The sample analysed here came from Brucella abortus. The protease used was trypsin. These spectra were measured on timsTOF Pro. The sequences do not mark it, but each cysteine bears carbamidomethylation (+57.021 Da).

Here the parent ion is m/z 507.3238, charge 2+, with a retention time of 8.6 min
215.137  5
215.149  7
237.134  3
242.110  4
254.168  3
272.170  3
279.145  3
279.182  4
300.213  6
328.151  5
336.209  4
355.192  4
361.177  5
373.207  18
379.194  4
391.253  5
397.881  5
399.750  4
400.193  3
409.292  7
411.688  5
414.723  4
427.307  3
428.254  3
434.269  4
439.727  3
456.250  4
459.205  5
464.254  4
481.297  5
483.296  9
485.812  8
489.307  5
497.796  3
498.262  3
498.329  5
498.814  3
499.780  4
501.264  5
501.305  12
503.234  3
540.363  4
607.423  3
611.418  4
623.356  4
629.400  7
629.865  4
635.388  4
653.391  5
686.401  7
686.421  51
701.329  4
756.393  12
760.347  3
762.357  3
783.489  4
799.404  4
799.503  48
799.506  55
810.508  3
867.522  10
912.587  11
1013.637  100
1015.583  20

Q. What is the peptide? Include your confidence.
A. TLIGKKPEK
Estimated confidence: 0.99

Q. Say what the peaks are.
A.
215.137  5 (b2)
215.149  7 (?)
237.134  3 (?)
242.110  4 (?)
254.168  3 (?)
272.170  3 (?)
279.145  3 (?)
279.182  4 (?)
300.213  6 (?)
328.151  5 (?)
336.209  4 (?)
355.192  4 (y3-H2O)
361.177  5 (?)
373.207  18 (y3)
379.194  4 (?)
391.253  5 (y7-H2O++)
397.881  5 (?)
399.750  4 (?)
400.193  3 (?)
409.292  7 (?)
411.688  5 (?)
414.723  4 (?)
427.307  3 (?)
428.254  3 (?)
434.269  4 (b8++)
439.727  3 (?)
456.250  4 (?)
459.205  5 (?)
464.254  4 (?)
481.297  5 (?)
483.296  9 (y4-H2O)
485.812  8 (?)
489.307  5 (?)
497.796  3 (?)
498.262  3 (?)
498.329  5 (?)
498.814  3 (parent-NH3++)
499.780  4 (?)
501.264  5 (?)
501.305  12 (y4)
503.234  3 (?)
540.363  4 (?)
607.423  3 (?)
611.418  4 (?)
623.356  4 (?)
629.400  7 (y5)
629.865  4 (?)
635.388  4 (?)
653.391  5 (?)
686.401  7 (?)
686.421  51 (y6)
701.329  4 (?)
756.393  12 (?)
760.347  3 (?)
762.357  3 (?)
783.489  4 (?)
799.404  4 (?)
799.503  48 (y7)
799.506  55 (?)
810.508  3 (?)
867.522  10 (b8)
912.587  11 (y8)
1013.637  100 (parent)
1015.583  20 (?)